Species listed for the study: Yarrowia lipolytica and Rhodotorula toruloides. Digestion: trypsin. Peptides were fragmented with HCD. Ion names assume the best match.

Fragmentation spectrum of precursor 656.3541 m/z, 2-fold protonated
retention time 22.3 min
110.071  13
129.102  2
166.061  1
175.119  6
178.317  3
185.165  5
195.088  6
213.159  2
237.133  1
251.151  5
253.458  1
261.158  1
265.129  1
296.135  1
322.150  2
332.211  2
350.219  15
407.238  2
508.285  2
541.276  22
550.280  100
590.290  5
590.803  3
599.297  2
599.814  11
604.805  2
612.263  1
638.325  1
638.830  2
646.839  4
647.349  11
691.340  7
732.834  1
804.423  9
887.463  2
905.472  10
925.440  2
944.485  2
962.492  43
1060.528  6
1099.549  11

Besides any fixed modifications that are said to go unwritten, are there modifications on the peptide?
Negative.

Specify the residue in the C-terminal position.
R, that is, arginine.

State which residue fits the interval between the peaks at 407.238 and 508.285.
A residue mass of 101.048, that of threonine (T), matches the observed gap of 101.047.

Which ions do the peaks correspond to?
y1 +R (175.119); y5 (590.290); y6 +T (691.340); y7 +L (804.423); y8 +T (905.472); y9 +G (962.492); y10 +H (1099.549); y10++ (550.280); y11++ +V (599.814); b2 +IV (213.159); b3 +H (350.219); b4 +G (407.238); b5 +T (508.285); y8-H2O (887.463); y9-H2O (944.485); y10-H2O++ (541.276); y11-H2O++ (590.803); b3-H2O (332.211); a2 (185.165); p-H2O++ (647.349); int(HG) (195.088); int(VH) (237.133); int(HGT) (296.135); Imm-H (110.071)

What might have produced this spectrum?
IVHGTLTTAQDR
Probability correct: 0.99
Close rivals: none in contention

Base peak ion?
The ion at m/z 550.280 is y10++, corresponding to the last 10 residues (HGTLTTAQDR), charge 2+.

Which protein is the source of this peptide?
D-xylose 1-dehydrogenase (NADP(+), D-xylono-1,5-lactone-forming) (RHTO0S_01e04434g, A0A061AK17, Rhodotorula toruloides), residues 257 to 268 (other genes whose proteins hold it: 1).